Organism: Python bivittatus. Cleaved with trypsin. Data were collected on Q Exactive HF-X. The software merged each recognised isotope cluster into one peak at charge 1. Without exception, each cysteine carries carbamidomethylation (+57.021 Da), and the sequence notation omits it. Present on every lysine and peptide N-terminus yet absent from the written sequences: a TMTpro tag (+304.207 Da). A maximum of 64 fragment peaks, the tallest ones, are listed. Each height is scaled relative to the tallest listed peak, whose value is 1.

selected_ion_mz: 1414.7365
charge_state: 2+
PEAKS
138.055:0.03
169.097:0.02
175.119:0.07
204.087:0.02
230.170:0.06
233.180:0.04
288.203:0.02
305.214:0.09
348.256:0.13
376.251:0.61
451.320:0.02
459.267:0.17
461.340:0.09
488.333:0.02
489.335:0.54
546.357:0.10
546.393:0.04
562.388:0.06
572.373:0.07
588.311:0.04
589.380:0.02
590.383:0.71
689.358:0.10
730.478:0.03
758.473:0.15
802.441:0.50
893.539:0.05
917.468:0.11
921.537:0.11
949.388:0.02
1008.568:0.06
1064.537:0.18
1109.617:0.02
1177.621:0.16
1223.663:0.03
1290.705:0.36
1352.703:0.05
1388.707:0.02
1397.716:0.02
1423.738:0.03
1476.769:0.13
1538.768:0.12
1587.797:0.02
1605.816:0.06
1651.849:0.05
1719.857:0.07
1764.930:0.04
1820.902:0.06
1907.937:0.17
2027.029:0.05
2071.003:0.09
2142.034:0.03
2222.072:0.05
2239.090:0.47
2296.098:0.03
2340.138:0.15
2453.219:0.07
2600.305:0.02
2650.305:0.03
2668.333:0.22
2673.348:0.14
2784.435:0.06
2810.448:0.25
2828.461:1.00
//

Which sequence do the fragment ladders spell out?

With m/z 1414.7365 and charge 2+, the precursor has a neutral mass of 2827.458 Da.

y ladder, read from the C-terminal end, beginning with water plus a proton (19.018):
y1 175.119: +156.101 = R
y2 288.203: +113.084 = L/I
y4 459.267: +171.064 = a mass that would fit G + N
y5 588.311: +129.044 = E
y6 689.358: +101.047 = T
y7 802.441: +113.083 = L/I
y8 917.468: +115.027 = D
y9 1064.537: +147.069 = F
y10 1177.621: +113.084 = L/I
y11 1290.705: +113.084 = L/I
y(n) 1476.769: +186.064 = a mass that would fit W, or A + D, or E + G
y(n) 1605.816: +129.047 = E
y(n) 1719.857: +114.041 = N
y(n) 1820.902: +101.045 = T
y(n) 1907.937: +87.035 = S
y(n) 2071.003: +163.066 = Y
y(n) 2142.034: +71.031 = A
y(n) 2239.090: +97.056 = P
y(n) 2340.138: +101.048 = T
y(n) 2453.219: +113.081 = L/I
Going from the last y ion to the whole peptide (MH+): 375.25 = A with the terminal +304.21

From the N-terminus, the b series, with one proton (1.007) as its origin:
b1 376.251: +375.244 = A with the terminal +304.21
b2 489.335: +113.084 = L/I
b3 590.383: +101.048 = T
b5 758.473: +168.090 = a mass that would fit A + P
b6 921.537: +163.064 = Y
b7 1008.568: +87.031 = S
b8 1109.617: +101.049 = T
b9 1223.663: +114.046 = N
b10 1352.703: +129.040 = E
b11 1423.738: +71.035 = A
b12 1538.768: +115.030 = D
b13 1651.849: +113.081 = L/I
b14 1764.930: +113.081 = L/I
b16 2027.029: +262.099 = a mass that would fit D + F, or M + M

These singly charged ions give only part of the sequence: ALTPAYSTNEADLLFDLTE<171.064>LR. Mass does not tell L from I, so L stands for either.

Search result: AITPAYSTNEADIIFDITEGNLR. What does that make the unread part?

Gap 171.064 -> GN (171.064)
The peptide's calculated mass is 2827.456 Da.

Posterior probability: 99%
Fragment assignments: int PA at 169.097, y1 at 175.119, y2 at 288.203, intact tag at 305.214, a1 at 348.256, b1 at 376.251, y4 at 459.267, a2 at 461.340, b2 at 489.335, a3 at 562.388, b3-H2O at 572.373, y5 at 588.311, b3 at 590.383, y6 at 689.358, a5 at 730.478, b5 at 758.473, y7 at 802.441, a6 at 893.539, y8 at 917.468, b6 at 921.537, b7 at 1008.568, y9 at 1064.537, b8 at 1109.617, y10 at 1177.621, b9 at 1223.663, y11 at 1290.705, b10 at 1352.703, y12-NH3 at 1388.707, b11 at 1423.738, y13 at 1476.769, b12 at 1538.768, y14-H2O at 1587.797, y14 at 1605.816, b13 at 1651.849, y15 at 1719.857, b14 at 1764.930, y16 at 1820.902, y17 at 1907.937, b16 at 2027.029, y18 at 2071.003, y19 at 2142.034, y20-NH3 at 2222.072, y20 at 2239.090, y21 at 2340.138, y22 at 2453.219, precursor at 2828.461